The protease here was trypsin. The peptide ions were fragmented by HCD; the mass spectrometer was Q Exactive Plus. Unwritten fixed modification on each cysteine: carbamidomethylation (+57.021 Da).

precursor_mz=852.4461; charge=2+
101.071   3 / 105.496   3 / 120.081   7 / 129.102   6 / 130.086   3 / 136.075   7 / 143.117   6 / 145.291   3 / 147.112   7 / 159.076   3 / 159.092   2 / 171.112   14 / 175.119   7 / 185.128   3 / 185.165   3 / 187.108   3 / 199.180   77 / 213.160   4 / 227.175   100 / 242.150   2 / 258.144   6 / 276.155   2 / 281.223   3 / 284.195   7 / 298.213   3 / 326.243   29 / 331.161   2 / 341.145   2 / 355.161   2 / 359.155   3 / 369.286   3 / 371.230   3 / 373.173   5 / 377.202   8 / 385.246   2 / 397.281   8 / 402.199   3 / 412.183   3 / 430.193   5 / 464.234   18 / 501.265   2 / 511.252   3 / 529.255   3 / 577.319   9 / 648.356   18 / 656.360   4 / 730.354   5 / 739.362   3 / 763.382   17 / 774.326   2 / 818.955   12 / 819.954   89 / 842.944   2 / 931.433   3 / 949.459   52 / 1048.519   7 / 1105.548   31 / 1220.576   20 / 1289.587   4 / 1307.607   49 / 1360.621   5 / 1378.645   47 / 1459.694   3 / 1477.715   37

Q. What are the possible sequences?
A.
  LIVASDGVWDALSTEK, 0.99

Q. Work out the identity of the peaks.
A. 227.18 [b2]; 199.18 [a2]; 949.46 [y8]; 1307.61 [y12]; 1378.65 [y13]; 1477.72 [y14]; 1105.55 [y10]; 326.24 [b3]; 1220.58 [y11]; 464.23 [y4]; 648.36 [y6]; 763.38 [y7]; 171.11 [int(VA)]; 577.32 [y5]; 397.28 [b4]; 377.20 [y3]; 284.20 [int(IVA)]; 1048.52 [y9]; 147.11 [y1]; 143.12 [int(VA-CO)]; 129.10 [y1-H2O]; 258.14 [y2-H2O]; 373.17 [int(VASD)]; 730.35 [y14-H2O++]; 213.16 [int(IV)]; 1289.59 [y12-H2O]; 656.36 [b7]; 1459.69 [y14-H2O]; 185.13 [int(AL)]; 185.17 [int(IV-CO)]; 739.36 [y14++]; 130.09 [y1-NH3]; 369.29 [a4]; 371.23 [int(IVAS)]; 359.16 [int(SDGV)]; 159.08 [int(AS)]; 276.16 [y2]; 159.09 [imm W]